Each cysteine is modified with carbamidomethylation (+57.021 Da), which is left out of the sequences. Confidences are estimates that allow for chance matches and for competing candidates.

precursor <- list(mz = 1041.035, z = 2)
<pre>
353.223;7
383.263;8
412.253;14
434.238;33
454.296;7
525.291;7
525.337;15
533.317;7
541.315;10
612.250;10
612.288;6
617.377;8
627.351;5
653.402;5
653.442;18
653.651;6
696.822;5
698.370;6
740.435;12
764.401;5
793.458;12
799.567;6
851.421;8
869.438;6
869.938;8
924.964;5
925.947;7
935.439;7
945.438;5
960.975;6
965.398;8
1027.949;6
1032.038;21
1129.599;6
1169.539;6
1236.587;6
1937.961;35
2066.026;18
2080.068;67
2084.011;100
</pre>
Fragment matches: y4 (434.24), parent-H2O^2+ (1032.04), b6 (525.34), b10-H2O (793.46), b9 (740.44), b4 (383.26), b5 (454.30), y10 (935.44), y12 (1169.54), y8 (764.40), b8 (653.40)
Assignment: GLVIAAGASATSFGNSGSVSATR (fairly high, 90%)
Modifications: none
Formula: C87H145N27O32
Share of listed intensity explained: 24%
Cleavages seen: 9 of 22
Protein: Autotransporter protein (CCNA_00290, A0A0H3C5K7)
Protein positions: 434-456
Species: Caulobacter vibrioides
Neutral mass: 2080.055 Da
Stretches of unproven order: G1-I4, G7-A8, A10-T11, S12-F13, G14-N15, S16-V19, S20-R23

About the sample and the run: The sample derives from Caulobacter vibrioides NA1000. Digestion protease: trypsin. MS used: timsTOF Pro.